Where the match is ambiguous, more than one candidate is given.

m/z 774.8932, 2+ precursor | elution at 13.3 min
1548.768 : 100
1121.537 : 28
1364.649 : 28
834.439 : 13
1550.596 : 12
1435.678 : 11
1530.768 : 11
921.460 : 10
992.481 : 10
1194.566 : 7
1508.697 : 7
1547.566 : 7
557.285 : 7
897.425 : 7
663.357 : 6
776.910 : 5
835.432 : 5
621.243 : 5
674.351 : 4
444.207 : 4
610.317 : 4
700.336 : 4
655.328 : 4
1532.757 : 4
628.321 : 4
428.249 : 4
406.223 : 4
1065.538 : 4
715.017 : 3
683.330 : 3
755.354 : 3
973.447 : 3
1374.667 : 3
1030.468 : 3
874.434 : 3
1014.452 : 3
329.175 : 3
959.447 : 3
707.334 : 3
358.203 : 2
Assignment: IASGVEASGNSGIASTK (prob. 99%)
Mods: none
Formula: C63H109N19O26
Bonds covered: 11 of 16
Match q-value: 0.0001
From protein: DUF3074 domain-containing protein (PDIGIT_LOCUS14760, A0A9W4UV88)
Cleavage: one end was not made by the enzyme
Annotation: 329.175 b4; 406.223 y4; 428.249 b5; 557.285 b6; 610.317 b7-18; 628.321 b7; 663.357 y7; 834.439 y9; 921.460 y10; 973.447 b11; 992.481 y11; 1030.468 b12; 1121.537 y12; 1364.649 y15; 1435.678 y16; 1548.768 prec

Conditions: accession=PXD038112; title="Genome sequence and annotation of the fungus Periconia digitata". Organism: Periconia digitata. The protease used was trypsin. Spectrometer: timsTOF Pro.